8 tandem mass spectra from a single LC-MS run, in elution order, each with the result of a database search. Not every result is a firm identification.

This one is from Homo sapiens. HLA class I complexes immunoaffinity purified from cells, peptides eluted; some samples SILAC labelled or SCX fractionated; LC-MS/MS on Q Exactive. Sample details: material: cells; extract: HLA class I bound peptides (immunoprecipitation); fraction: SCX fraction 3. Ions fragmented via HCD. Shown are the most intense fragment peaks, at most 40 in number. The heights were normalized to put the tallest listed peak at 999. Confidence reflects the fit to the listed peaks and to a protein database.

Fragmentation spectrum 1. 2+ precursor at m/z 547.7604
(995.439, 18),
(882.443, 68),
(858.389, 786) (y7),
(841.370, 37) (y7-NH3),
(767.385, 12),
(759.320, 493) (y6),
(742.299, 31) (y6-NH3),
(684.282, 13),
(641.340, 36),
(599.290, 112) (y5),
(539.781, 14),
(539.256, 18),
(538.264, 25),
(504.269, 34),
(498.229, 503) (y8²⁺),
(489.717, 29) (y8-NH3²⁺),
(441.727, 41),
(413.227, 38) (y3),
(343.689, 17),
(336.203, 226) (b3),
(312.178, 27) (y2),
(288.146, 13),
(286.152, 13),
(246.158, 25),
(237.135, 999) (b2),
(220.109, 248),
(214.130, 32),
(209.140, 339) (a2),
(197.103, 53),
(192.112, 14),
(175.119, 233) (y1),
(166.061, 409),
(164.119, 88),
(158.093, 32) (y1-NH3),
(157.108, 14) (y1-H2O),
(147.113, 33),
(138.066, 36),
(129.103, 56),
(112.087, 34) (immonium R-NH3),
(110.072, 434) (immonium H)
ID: VHVC[+57.0215]GQ[+0.9840]THR
Estimated confidence: 0.99
Modifications: carbamidomethylation on C4 and deamidation on Q6

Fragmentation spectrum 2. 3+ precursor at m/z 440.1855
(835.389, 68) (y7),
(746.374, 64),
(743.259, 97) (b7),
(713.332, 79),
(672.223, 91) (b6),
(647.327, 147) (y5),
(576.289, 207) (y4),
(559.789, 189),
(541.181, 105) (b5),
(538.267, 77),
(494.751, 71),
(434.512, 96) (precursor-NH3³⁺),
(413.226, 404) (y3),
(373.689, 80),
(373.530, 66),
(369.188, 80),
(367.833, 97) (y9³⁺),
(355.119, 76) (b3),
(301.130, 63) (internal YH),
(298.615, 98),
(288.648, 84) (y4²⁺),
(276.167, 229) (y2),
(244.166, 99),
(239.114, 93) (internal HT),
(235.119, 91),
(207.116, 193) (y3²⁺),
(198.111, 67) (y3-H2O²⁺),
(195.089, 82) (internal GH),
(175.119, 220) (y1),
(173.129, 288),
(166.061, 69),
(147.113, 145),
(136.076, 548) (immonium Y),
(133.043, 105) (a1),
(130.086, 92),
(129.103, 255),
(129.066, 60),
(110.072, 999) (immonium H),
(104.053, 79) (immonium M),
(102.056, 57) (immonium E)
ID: C[+57.0215]GHEGMAYHTR
Estimated confidence: 0.99
Modifications: carbamidomethylation on C1

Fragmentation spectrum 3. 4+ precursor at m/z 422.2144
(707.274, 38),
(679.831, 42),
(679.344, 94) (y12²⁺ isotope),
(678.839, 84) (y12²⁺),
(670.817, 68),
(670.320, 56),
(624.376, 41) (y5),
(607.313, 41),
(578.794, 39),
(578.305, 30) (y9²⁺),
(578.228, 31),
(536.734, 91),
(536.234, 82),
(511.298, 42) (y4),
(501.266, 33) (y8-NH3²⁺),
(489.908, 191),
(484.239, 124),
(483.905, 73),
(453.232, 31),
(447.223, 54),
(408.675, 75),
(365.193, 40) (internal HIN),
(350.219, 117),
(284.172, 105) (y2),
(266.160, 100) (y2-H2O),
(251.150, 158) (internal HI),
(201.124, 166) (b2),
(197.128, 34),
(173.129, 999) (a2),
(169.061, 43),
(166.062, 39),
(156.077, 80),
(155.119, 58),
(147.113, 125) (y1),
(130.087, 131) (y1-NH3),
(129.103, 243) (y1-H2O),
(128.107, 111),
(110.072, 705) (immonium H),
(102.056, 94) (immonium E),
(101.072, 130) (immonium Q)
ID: TVQ[+0.9840]GSGHQEHINIHK
Estimated confidence: 0.50
Alternatives: TVQGSGHQ[+0.9840]EHINIHK, probability 0.45
The site of the modification is ambiguous.

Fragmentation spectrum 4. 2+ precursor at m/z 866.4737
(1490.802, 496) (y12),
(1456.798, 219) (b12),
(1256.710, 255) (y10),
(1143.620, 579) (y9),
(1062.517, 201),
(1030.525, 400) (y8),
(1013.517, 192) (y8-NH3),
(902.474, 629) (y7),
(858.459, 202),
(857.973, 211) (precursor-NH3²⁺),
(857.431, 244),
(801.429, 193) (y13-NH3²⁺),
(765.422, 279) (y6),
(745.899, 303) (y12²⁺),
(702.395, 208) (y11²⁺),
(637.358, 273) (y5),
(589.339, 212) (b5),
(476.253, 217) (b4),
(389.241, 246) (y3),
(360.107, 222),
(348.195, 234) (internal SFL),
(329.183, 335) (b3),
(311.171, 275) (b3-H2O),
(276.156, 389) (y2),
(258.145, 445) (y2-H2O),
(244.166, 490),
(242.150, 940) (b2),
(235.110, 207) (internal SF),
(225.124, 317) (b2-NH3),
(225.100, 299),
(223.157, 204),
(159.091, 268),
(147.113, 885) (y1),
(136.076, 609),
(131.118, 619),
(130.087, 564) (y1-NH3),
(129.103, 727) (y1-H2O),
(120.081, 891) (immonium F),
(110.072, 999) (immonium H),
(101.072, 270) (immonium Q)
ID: LQSFLLQHQTFLEK
Estimated confidence: 0.99
Modifications: none

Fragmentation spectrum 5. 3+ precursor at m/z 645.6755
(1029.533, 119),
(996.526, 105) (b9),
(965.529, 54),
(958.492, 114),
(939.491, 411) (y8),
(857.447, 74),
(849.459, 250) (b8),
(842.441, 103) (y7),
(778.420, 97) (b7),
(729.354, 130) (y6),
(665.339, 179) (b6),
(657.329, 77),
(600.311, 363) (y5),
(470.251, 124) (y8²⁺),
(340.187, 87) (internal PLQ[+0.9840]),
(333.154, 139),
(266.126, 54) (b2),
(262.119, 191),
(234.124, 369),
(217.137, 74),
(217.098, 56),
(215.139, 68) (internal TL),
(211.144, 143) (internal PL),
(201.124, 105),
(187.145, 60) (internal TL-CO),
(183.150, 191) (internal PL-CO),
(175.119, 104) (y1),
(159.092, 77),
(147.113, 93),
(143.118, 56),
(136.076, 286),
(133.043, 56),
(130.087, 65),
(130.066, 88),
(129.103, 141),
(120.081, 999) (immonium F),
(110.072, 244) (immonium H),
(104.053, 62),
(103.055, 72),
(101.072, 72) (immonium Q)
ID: HQTLQGLAFPLQ[+0.9840]PEAQR
Estimated confidence: 0.99
Modifications: deamidation on Q12

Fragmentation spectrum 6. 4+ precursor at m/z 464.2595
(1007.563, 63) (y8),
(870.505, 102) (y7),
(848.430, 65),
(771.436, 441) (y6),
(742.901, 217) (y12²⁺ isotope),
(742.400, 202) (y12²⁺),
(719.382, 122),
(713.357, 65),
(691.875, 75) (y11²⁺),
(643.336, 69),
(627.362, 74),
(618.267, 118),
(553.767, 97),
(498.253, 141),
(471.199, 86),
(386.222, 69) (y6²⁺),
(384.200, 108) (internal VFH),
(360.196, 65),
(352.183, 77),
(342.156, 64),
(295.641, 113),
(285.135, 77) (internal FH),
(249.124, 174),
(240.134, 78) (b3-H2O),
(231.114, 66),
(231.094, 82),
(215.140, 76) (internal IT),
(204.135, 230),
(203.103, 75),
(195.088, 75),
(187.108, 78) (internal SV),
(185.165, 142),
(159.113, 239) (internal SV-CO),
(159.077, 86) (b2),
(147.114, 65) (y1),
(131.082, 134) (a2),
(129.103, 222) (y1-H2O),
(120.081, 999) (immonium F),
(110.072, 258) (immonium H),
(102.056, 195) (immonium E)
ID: ASVITQ[+0.9840]VFHVPLEERK
Estimated confidence: 0.99
Modifications: deamidation on Q6

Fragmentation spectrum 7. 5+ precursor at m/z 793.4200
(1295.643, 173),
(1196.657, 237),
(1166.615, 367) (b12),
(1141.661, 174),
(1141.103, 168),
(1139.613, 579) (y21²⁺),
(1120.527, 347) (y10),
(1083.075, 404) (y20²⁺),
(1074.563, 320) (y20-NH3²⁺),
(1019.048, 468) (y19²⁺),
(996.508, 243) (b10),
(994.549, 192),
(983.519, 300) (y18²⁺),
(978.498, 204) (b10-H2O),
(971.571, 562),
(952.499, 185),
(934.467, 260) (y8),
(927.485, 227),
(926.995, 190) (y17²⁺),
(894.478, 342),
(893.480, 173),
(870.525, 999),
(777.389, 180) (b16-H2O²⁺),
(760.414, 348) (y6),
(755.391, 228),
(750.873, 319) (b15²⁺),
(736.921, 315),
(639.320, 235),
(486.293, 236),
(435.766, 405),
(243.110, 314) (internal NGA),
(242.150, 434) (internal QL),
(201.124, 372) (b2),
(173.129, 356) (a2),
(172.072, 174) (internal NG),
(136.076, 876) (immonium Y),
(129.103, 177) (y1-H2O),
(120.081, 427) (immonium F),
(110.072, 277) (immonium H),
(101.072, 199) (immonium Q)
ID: LSAQLTHASSLGYNGAILQALAVHLALQGESSSEHFLK selected as M+1
Estimated confidence: 0.80
Alternatives: LSAQLTHASSLGYN[+0.9840]GAILQALAVHLALQGESSSEHFLK, probability 0.10
Further peaks fit a co-eluting peptide: TLADHLGMIAGGTGITPMLQLIR/3 at m/z 793.77, with y7 870.525, b9 952.499, y8 971.571, b14 1295.643

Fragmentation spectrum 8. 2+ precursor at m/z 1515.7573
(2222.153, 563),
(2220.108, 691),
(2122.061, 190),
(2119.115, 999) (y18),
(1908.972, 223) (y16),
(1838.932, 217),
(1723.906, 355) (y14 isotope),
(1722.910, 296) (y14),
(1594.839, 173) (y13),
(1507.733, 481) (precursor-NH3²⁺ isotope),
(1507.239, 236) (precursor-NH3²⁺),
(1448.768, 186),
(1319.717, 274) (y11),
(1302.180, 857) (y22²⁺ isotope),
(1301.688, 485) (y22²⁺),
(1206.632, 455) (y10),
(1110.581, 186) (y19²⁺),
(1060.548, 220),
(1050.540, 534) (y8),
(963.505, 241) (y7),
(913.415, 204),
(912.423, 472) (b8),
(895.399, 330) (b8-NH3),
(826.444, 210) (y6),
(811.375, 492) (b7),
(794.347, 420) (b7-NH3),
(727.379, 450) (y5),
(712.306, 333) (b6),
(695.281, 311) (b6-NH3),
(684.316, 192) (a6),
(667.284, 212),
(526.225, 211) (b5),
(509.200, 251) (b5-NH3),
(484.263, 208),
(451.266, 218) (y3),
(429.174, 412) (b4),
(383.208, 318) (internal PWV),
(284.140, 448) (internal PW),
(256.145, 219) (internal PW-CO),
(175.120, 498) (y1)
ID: AENNPWVTPIADQFQLGVSHVFEYIR
Estimated confidence: 0.99
Modifications: none